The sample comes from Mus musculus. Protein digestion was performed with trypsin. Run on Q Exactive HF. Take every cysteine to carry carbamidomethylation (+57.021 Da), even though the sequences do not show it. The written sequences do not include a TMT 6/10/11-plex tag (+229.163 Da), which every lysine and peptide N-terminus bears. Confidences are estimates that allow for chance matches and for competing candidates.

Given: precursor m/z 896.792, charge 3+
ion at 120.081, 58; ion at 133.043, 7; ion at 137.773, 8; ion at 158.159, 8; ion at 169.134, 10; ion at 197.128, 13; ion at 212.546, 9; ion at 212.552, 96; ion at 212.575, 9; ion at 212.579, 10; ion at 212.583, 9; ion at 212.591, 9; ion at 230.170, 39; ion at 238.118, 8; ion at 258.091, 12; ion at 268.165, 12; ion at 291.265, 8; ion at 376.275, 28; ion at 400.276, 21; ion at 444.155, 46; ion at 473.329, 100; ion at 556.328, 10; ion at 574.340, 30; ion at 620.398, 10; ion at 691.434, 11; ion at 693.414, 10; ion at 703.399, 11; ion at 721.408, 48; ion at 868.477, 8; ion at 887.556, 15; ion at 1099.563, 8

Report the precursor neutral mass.
Applying (m/z − 1.00728) × 3 yields 2687.354 Da.

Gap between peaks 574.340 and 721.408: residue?
The distance between the peaks is 147.068, which fits the residue mass of phenylalanine (F), 147.068.

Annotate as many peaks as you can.
376.28  y1 +K
473.33  y2 +P
620.40  y3 +F
691.43  y4 +A
887.56  y6 +PV
400.28  b2 +AV
574.34  b4 +SS
721.41  b5 +F
868.48  b6 +F
1099.56  b9 +SGS
556.33  b4-H2O
703.40  b5-H2O
693.41  a5
169.13  internal-VP-CO
197.13  internal-VP
258.09  internal-PC
268.17  internal-PVA
444.16  internal-PCAD
120.08  imm(F)
133.04  imm(C(cam))
230.17  whole tag

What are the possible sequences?
AVSSFFSGSCVPCADPVAFPK
Assignment confidence: confident, 99%

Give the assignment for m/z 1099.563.
At m/z 1099.563: b9, corresponding to the first 9 residues (AVSSFFSGS), charge 1+.

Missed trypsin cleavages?
None were missed.

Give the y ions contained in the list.
y1, y2, y3, y4 and y6.